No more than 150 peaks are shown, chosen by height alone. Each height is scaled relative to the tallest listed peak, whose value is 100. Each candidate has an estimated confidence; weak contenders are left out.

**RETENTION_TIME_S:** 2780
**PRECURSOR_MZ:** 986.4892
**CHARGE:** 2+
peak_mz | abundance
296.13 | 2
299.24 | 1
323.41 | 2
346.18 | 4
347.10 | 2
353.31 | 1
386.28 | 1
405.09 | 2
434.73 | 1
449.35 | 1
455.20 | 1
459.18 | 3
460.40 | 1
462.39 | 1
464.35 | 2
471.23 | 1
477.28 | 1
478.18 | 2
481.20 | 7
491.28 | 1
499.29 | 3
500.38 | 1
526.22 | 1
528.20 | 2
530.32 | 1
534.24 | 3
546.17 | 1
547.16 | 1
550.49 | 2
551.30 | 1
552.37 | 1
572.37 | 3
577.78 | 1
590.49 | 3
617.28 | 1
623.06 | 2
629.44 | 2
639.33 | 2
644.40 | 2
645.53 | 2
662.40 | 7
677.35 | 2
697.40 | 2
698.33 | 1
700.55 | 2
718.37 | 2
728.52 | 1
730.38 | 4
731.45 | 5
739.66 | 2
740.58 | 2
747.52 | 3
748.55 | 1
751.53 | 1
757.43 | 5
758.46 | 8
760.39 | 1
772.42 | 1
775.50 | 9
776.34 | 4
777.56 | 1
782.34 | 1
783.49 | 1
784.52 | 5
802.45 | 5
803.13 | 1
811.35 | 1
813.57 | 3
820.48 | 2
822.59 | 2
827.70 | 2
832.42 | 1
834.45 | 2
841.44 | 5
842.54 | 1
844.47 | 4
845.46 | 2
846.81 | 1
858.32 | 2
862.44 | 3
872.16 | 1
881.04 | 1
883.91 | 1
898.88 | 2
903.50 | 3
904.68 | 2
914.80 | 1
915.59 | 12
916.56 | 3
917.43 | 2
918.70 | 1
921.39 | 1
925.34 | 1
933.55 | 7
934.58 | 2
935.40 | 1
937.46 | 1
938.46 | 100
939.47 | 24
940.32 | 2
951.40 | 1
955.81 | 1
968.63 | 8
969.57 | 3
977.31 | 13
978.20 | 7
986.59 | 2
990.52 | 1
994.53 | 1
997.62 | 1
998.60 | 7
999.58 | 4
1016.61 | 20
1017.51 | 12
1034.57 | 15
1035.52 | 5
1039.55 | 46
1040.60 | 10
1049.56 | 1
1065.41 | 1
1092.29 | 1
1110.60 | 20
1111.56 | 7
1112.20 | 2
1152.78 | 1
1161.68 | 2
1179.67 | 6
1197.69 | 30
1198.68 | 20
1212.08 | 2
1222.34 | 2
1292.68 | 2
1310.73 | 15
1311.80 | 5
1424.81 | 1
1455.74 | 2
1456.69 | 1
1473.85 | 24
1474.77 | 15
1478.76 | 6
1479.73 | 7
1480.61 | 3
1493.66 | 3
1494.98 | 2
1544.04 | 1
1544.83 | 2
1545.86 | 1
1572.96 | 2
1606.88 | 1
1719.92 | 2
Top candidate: IGQTVYLSATPGSYETER
Certainty: 99%
Chemical formula: C86H134N22O31; Theoretical neutral mass: 1970.9585 Da; Precursor mass error: +2.7 ppm; Bond coverage: 11 of 17; Organism: Cutibacterium granulosum; Stretches of unproven order: I1-T4, E15-R18
Assignments: [(499.29, "b5"), (500.38, "b5+i"), (534.24, "y4"), (644.40, "b6-18"), (645.53, "b6-17"), (662.40, "b6"), (697.40, "y5"), (698.33, "y5+i"), (747.52, "a7"), (757.43, "b7-18"), (758.46, "b7-17"), (775.50, "b7"), (776.34, "b7+i"), (784.52, "y6"), (834.45, "a8"), (841.44, "y7"), (842.54, "y7+i"), (844.47, "b8-18"), (862.44, "b8"), (915.59, "b9-18"), (933.55, "b9"), (934.58, "b9+i"), (938.46, "y8"), (939.47, "y8+i"), (977.31, "prec-18^2"), (1016.61, "b10-18"), (1017.51, "b10-18+i"), (1034.57, "b10"), (1035.52, "b10+i"), (1039.55, "y9"), (1040.60, "y9+i"), (1110.60, "y10"), (1111.56, "y10+i"), (1179.67, "y11-18"), (1197.69, "y11"), (1198.68, "y11+i"), (1292.68, "y12-18"), (1310.73, "y12"), (1311.80, "y12+i"), (1455.74, "y13-18"), (1473.85, "y13"), (1474.77, "y13+i"), (1572.96, "y14")]

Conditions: Species: Cutibacterium granulosum DSM 20700. enzyme=trypsin. The instrument in this experiment was Orbitrap Fusion Lumos; ions were fragmented by CID. Fragments were measured at unit resolution, so match them within 0.5 m/z.